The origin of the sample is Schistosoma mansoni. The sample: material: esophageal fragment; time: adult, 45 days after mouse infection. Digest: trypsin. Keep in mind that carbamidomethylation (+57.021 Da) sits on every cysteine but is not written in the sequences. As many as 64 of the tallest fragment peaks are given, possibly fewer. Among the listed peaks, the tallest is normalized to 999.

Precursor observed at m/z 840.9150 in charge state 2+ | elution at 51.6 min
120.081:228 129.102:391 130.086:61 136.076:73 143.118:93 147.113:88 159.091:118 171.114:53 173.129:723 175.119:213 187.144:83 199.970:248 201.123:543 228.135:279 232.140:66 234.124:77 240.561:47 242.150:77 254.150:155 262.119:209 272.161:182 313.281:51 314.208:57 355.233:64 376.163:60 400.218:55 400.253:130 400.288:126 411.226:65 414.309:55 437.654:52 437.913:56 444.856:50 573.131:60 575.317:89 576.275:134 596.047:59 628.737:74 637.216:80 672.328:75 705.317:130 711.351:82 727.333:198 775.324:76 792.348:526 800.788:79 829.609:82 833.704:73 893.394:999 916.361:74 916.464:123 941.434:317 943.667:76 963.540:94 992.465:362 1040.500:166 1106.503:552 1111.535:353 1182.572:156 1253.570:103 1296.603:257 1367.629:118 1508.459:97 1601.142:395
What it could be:
* SLLNFNVTSENNSNK (99%)
Modified residues: none; Intensity explained: 55%; Cleavages seen: 10 of 14; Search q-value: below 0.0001; Protein match: U1-type domain-containing protein (A0A5K4F754); Residues: 198-212; Species: Schistosoma mansoni; Residues the ladder does not order: S1-L2, N11-N14
Peak identities:
y1 147.113
y5 576.275
y6 705.317
y7 792.348
y8 893.394
y9 992.465
y10 1106.503
y11 1253.570
y12 1367.629
b2 201.123
b3 314.208
b5 575.317
y1-H2O 129.102
y1-NH3 130.086
y7-NH3 775.324
b4-NH3 411.226
b6-NH3 672.328
a2 173.129
int. LN 228.135
int. NF-CO 234.124
int. NF 262.119
int. NFN 376.163
immonium F 120.081
Further peaks fit a co-eluting peptide: GITINAAVVDYSTSNR (2+, m/z 840.93): b2 171.114, y1 175.119, b3 272.161, y6 727.333, y8 941.434, y9 1040.500, y10 1111.535, y11 1182.572